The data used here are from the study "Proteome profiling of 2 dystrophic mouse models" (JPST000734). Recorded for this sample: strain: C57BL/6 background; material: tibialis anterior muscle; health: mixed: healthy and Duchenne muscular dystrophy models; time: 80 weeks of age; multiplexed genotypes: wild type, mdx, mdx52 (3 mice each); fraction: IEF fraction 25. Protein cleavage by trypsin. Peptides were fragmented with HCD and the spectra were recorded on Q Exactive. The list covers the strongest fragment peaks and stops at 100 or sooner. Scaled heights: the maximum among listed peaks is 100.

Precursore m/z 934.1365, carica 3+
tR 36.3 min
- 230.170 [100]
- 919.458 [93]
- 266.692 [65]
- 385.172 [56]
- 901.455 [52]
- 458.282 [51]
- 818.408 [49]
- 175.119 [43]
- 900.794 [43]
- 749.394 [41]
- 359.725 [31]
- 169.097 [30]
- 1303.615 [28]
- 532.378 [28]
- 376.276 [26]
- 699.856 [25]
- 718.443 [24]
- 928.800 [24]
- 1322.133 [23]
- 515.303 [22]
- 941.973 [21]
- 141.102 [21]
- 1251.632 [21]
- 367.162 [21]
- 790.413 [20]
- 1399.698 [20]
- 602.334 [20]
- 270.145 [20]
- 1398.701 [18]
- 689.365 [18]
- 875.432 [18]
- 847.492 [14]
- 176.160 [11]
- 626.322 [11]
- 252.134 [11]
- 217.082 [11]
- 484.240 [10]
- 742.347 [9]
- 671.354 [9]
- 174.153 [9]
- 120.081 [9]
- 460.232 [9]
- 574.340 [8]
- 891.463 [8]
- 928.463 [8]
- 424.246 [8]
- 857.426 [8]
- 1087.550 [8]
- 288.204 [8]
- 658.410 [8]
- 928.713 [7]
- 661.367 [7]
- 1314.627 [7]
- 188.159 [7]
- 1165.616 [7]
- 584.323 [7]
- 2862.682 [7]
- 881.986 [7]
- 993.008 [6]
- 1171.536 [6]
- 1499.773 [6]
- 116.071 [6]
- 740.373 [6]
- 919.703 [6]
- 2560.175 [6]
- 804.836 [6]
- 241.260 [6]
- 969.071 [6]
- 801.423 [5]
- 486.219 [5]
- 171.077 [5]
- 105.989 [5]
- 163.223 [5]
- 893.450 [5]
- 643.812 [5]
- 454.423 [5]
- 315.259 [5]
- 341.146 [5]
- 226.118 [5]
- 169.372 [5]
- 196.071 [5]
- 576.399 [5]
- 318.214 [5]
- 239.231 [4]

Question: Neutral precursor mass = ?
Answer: (m/z − 1.00728) × 3 = 2799.388 Da.

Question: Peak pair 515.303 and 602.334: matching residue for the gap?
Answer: Here the gap is 87.031, a match for serine (S) with its residue mass of 87.032.

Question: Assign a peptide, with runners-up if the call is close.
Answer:
- (+229.16)-K(+100.02)GSSETPATDVFSSTEEGEK(+229.16)R - 0.90

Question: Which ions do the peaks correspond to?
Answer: imm. F 120.081; int. PA-CO 141.102; int. PA 169.097; y1 175.119; int. SE 217.082; tag ion 230.170; int. TPA-H2O 252.134; y2++ 266.692; int. TPA 270.145; y4++ 359.725; int. PATD 385.172; y5++ 424.246; b1 458.282; b6++ 460.232; int. PATDV 484.240; b2 515.303; y2 532.378; a3 574.340; b3-H2O 584.323; b3 602.334; y9++ 626.322; b4-H2O 671.354; b4 689.365; y10++ 699.856; y4 718.443; y11++ 749.394; a5 790.413; b5 818.408; y5 847.492; y13++ 857.426; a6 891.463; b6-H2O 901.455; b6 919.458; precursor-NH3+++ 928.463; precursor-NH3+++ isotope 928.800; b8 1087.550; y9 1251.632; b10 1303.615; y10 1398.701; y10 isotope 1399.698

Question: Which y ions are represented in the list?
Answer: y1, y2, y4, y5, y9, y10, y11 and y13.

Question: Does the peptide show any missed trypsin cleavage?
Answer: 1, C-terminal to K20.

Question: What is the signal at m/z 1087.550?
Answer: The identity of the m/z 1087.550 peak is b8: the first 8 residues (KGSSETPA), charge 1+.

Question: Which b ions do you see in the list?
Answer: b1, b2, b3, b4, b5, b6, b8 and b10.